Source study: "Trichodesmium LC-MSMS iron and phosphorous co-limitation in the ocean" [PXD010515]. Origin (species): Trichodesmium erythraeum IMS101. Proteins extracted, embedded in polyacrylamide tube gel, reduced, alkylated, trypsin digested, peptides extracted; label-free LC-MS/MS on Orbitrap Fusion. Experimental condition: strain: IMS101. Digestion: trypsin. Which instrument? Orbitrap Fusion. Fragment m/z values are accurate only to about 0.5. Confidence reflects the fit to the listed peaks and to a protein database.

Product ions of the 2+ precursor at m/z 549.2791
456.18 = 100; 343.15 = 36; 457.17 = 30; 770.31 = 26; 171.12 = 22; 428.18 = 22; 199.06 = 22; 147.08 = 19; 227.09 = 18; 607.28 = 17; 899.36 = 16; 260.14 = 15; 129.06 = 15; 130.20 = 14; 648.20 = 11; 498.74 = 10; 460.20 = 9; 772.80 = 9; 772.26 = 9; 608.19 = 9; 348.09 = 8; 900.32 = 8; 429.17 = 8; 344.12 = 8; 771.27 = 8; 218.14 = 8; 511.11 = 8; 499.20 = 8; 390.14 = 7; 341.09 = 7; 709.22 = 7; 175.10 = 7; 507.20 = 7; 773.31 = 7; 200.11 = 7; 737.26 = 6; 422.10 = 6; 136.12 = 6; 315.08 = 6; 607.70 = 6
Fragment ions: y1 at 147.08; y2 at 260.14; y4 at 460.20; y5 at 607.28; y6 at 770.31; y7 at 899.36; y8(2+) at 498.74; b2 at 199.06; b6 at 709.22; y1-H2O at 129.06; a2 at 171.12; Y immonium at 136.12; y6 M+1 at 771.27; y7 M+1 at 900.32
Proposed peptide: TPEYFAELK
Certainty: very strong
Lower-ranked matches: none found
Modified residues: none; Chemical formula: C52H76N10O16; Share of listed intensity explained: 35%; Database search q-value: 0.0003; Protein: Uncharacterized protein (Tery_2469, Q111Z5); Residues: 110-118; Order not fixed by the main ion series: none